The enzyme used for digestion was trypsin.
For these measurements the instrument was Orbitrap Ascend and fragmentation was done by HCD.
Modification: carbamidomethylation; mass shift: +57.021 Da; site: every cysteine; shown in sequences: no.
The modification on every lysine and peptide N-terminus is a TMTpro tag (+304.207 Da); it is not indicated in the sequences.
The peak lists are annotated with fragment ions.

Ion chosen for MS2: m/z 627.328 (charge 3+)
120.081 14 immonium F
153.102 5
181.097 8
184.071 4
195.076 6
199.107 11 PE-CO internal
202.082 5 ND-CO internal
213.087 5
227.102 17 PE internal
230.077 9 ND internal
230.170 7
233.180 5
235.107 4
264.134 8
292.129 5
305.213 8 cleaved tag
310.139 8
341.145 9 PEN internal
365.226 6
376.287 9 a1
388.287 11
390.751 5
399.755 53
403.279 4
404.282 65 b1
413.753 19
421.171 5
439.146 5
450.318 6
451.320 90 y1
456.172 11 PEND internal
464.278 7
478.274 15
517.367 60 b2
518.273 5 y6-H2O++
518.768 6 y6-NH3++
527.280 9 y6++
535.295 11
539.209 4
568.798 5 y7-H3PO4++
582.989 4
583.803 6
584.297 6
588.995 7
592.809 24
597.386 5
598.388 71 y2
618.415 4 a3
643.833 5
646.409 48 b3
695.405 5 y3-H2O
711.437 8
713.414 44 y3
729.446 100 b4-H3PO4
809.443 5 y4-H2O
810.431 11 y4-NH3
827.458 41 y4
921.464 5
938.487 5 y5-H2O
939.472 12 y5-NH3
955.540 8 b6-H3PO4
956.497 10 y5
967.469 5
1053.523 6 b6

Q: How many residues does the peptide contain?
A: Residues: 10.

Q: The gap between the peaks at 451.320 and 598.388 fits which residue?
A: The peaks are 147.068 apart, matching phenylalanine (F) with residue mass 147.068.

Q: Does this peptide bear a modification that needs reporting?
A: Yes, it bears phosphorylation on T4.

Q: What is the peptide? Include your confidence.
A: {"VIET[+79.9663]PENDFK": 0.99}

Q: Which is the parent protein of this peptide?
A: Nuclear speckle splicing regulatory protein 1 (NSRP1, Q9H0G5), residues 272 to 281.